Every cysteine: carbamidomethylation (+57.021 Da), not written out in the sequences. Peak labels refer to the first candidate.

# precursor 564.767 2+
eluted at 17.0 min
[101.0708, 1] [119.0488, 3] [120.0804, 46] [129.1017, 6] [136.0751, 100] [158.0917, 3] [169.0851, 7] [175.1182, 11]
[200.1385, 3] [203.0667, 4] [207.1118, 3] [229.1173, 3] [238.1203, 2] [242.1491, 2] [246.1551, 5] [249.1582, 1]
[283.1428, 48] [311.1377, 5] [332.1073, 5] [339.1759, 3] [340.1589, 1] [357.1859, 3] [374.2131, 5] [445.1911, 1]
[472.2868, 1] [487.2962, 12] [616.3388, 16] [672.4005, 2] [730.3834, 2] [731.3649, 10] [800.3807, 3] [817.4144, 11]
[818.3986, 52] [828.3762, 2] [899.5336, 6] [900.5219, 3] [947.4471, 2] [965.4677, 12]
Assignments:
136.0751: immonium Y
818.3986: y7
283.1428: a2
120.0804: immonium F
616.3388: y5
965.4677: y8
487.2962: y4
175.1182: y1
731.3649: y6
374.2131: y3
246.1551: y2
332.1073: SN(deam)E internal
311.1377: b2
203.0667: SN(deam) internal
800.3807: y7-H2O
357.1859: y3-NH3
158.0917: y1-NH3
242.1491: LQ internal
947.4471: y8-H2O
445.1911: SN(deam)EL internal
101.0708: immonium Q
Possible identities:
1) YFSN(deam)ELQAR, 99%
Share of listed intensity explained: 85%; Stretches of unproven order: none

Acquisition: Derived from Mus musculus. Digested with trypsin. The peptide ions were fragmented by HCD; the mass spectrometer was Q Exactive HF.